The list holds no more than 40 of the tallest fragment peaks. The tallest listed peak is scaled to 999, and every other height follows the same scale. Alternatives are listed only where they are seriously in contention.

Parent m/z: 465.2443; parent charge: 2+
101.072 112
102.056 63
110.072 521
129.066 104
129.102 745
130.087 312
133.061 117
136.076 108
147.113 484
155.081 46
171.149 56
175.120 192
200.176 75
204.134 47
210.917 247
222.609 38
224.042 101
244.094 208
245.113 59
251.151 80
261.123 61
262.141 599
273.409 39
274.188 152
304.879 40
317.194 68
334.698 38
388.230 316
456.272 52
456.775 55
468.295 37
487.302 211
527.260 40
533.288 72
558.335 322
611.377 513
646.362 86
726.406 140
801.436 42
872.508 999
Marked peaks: y1 +R (175.120), y2 +V (274.188), y3 +N (388.230), y4 +V (487.302), y5 +A (558.335), y7 +EN (801.436), a1 (101.072), E immonium (102.056)
Putative peptide: QENAVNVR
Estimated probability: 0.98
Alternatives: -
Mods: none; Formula: C37H64N14O14; Calculated mass: 928.4726 Da; Backbone bonds with an ion: 6 of 7; Species: Bacillus subtilis; Precursor neutral mass: 928.474 Da; Order not shown by the fragments: E2-N3

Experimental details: The origin of the sample is Bacillus subtilis subsp. subtilis str. 168. Conditions of this sample: strain: 168. The enzyme used for digestion was trypsin. Instrument: Q Exactive.